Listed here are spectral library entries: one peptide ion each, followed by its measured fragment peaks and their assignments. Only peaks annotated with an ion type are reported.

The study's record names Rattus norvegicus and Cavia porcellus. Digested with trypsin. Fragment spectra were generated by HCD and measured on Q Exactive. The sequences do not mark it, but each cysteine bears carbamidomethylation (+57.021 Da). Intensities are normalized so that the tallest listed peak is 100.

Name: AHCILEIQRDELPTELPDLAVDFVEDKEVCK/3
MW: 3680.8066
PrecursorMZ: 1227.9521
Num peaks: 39
307.1442 34 y2
310.1407 30 PTE-H2O internal
326.1720 39 LPD internal
328.1508 35 PTE internal
362.1723 12 VDF internal
369.1352 80 b3
397.2092 31 PDLA internal
406.2133 18 y3
441.2365 24 ELPT internal
482.2197 31 b4
496.2777 12 PDLAV internal
517.2471 11 y4-H2O
535.2565 18 y4
595.3040 23 b5
611.3096 18 PDLAVD internal
653.3123 12 PTELPD internal
663.3520 46 y5
683.3351 42 b11²⁺
724.3458 31 b6
739.8768 30 b12²⁺
778.3784 28 y6
837.4323 20 b7
889.4201 12 y7-H2O
894.4459 16 b15-H2O²⁺
903.4500 20 b15²⁺
907.4216 30 y7
1006.4910 20 y8
1153.5594 37 y9
1236.6217 19 b10
1268.5878 42 y10
1337.6676 18 a11
1365.6621 67 b11
1367.6614 50 y11
1450.7512 27 a12
1478.7484 100 b12
1763.8647 51 y15
1805.8969 33 b15
1890.9838 12 a16
1918.9800 19 b16
Confidence: 99%